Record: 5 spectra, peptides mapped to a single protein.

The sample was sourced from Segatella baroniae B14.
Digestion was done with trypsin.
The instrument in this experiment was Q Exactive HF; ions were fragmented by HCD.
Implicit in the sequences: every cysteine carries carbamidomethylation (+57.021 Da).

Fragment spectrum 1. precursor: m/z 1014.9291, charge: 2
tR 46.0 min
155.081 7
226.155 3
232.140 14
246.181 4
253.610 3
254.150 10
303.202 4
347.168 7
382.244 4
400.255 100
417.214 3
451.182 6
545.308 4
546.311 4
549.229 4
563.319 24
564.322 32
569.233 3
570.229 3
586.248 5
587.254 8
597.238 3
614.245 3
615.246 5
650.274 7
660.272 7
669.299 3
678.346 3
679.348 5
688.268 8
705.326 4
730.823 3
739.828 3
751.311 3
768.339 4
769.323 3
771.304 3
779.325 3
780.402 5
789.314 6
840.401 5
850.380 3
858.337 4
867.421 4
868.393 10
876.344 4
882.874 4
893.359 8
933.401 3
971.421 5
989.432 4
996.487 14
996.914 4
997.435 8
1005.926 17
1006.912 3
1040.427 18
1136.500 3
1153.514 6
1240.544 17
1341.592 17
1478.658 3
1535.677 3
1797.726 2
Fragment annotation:
y2+	232.14
y3+	347.17
y5+	549.23
y6+	650.27
y8+	893.36
y9+	1040.43
y10+	1153.51
y11+	1240.54
y12+	1341.59
y13+	1478.66
y13++	739.83
y14+	1535.68
y14++	768.34
y16++	882.87
y17++	933.40
b6+	688.27
b7+	789.31
b8+	876.34
b9+	989.43
b10+	1136.50
b16+	1797.73
y13-H2O++	730.82
b7-H2O+	771.30
b8-H2O+	858.34
b9-H2O+	971.42
a6+	660.27
precursor-H2O++	1005.93
Possible identities:
- YTNDGHTSIFNETSDDGR: confident

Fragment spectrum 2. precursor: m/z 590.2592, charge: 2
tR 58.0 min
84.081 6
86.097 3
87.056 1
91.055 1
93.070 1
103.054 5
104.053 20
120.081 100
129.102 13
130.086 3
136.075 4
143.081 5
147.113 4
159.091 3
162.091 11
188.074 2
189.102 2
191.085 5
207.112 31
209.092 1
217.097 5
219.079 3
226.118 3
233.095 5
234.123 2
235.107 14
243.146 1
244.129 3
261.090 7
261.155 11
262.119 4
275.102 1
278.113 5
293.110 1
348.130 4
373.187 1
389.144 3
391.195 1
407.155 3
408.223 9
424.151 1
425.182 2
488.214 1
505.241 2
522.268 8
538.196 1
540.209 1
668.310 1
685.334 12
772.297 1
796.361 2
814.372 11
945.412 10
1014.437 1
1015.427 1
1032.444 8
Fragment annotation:
y1+	147.11
y2+	261.16
y3+	408.22
y4+	522.27
y5+	685.33
y6+	814.37
y7+	945.41
y8+	1032.44
b2+	235.11
b6+	772.30
y1-H2O+	129.10
y1-NH3+	130.09
y2-H2O+	243.15
y2-NH3+	244.13
y3-NH3+	391.20
y4-NH3+	505.24
y6-H2O+	796.36
y8-H2O+	1014.44
y8-NH3+	1015.43
b2-H2O+	217.10
a2+	207.11
internal SM-CO	191.09
internal SM	219.08
internal ME-CO	233.10
internal NF-CO	234.12
internal ME	261.09
internal NF	262.12
internal EY-H2O	275.10
internal YN	278.11
internal EY	293.11
internal EYN-H2O	389.14
internal EYN	407.16
internal MEY	424.15
internal YNF	425.18
internal MEYN	538.20
immonium K-NH3	84.08
immonium N	87.06
immonium M	104.05
immonium F	120.08
immonium Y	136.08
Possible identities:
- FSMEYNFNK: confident

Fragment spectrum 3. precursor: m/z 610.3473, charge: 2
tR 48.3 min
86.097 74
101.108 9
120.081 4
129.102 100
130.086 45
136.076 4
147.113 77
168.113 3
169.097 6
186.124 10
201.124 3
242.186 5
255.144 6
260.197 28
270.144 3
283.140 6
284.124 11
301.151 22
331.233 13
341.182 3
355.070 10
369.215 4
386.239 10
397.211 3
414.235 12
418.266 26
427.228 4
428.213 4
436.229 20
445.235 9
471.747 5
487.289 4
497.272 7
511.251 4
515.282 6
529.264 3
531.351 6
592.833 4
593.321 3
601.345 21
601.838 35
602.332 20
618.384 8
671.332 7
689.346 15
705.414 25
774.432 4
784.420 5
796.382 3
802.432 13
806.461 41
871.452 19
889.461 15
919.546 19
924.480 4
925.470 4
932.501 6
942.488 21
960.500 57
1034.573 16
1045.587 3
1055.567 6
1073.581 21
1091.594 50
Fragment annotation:
y1+	147.11
y2+	260.20
y3+	331.23
y4+	418.27
y5+	531.35
y6+	618.38
y7+	705.41
y8+	806.46
y9+	919.55
y10+	1034.57
y11+	1091.59
b2+	186.12
b3+	301.15
b4+	414.24
b5+	515.28
b7+	689.35
b8+	802.43
b9+	889.46
b9++	445.24
b10+	960.50
b11+	1073.58
y1-H2O+	129.10
y1-NH3+	130.09
y2-H2O+	242.19
b2-H2O+	168.11
b2-NH3+	169.10
b3-H2O+	283.14
b3-NH3+	284.12
b4-NH3+	397.21
b5-H2O+	497.27
b7-H2O+	671.33
b8-H2O+	784.42
b9-H2O+	871.45
b9-H2O++	436.23
b10-H2O+	942.49
b10-H2O++	471.75
b11-H2O+	1055.57
a1+	101.11
a4+	386.24
a5+	487.29
a8+	774.43
a10+	932.50
a11+	1045.59
precursor-H2O++	601.35
precursor-NH3++	601.84
internal SI	201.12
immonium L/I	86.10
Possible identities:
- KGDLTSSISAIK: confident

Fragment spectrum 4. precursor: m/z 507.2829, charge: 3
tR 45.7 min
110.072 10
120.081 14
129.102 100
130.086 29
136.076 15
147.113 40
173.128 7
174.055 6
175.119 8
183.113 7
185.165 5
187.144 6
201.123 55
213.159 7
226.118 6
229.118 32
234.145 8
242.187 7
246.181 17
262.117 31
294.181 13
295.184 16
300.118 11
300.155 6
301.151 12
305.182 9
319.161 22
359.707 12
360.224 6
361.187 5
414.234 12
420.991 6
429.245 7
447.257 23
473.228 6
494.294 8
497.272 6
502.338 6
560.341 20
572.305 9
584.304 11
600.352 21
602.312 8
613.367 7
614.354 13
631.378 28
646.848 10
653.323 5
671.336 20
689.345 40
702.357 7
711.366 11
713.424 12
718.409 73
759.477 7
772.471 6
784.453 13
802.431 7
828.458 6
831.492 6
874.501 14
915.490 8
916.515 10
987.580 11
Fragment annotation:
y1+	147.11
y3+	319.16
y4+	447.26
y5+	560.34
y6+	631.38
y7+	718.41
y7++	359.71
y8+	831.49
b3+	301.15
b4+	414.23
b6+	602.31
b7+	689.35
b8+	802.43
y1-H2O+	129.10
y1-NH3+	130.09
y4-H2O+	429.25
y6-H2O+	613.37
y6-NH3+	614.35
b5-H2O+	497.27
b6-H2O+	584.30
b7-H2O+	671.34
internal SI-CO	173.13
internal SI-H2O	183.11
internal SI	201.12
internal DL	229.12
internal IK	242.19
Possible identities:
- KGDLTSSISAIKGDK: confident

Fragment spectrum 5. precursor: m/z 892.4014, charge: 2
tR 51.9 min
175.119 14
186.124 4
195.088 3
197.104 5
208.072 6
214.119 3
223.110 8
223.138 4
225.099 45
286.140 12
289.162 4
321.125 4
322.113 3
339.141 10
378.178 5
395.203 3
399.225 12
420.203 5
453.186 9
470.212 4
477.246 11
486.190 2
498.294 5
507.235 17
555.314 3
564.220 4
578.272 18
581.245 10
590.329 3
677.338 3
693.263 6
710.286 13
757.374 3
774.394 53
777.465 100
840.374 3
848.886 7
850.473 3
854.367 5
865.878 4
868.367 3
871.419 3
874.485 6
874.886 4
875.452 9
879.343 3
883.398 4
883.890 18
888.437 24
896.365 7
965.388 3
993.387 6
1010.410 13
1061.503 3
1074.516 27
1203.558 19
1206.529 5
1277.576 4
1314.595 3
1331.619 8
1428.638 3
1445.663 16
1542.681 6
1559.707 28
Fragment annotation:
y1+	175.12
y2+	289.16
y3+	420.20
y4+	507.24
y5+	578.27
y6+	677.34
y7+	774.39
y8+	888.44
y9+	1074.52
y10+	1203.56
y11+	1331.62
y12+	1445.66
y13+	1559.71
y14++	848.89
b2+	225.10
b3+	339.14
b4+	453.19
b5+	581.25
b6+	710.29
b7+	896.37
b8+	1010.41
b10+	1206.53
b11+	1277.58
y7-NH3+	757.37
y8-NH3+	871.42
y11-NH3+	1314.60
y12-NH3+	1428.64
y13-NH3+	1542.68
y14-NH3++	840.37
b3-NH3+	322.11
b5-NH3+	564.22
b6-NH3+	693.26
b7-NH3+	879.34
b8-NH3+	993.39
a2+	197.10
a7+	868.37
precursor-H2O++	883.40
precursor-NH3++	883.89
Possible identities:
- SHNNQEWNPVASMNR: confident

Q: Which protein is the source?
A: TonB-dependent receptor (PBR_0283, D8DV04).

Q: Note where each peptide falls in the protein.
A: KGDLTSSISAIK (114-125), KGDLTSSISAIKGDK (114-128), YTNDGHTSIFNETSDDGR (264-281), FSMEYNFNK (341-349), SHNNQEWNPVASMNR (401-415).

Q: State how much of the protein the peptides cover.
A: Of the 1168 residues in the protein, the peptides cover 57, or 5%.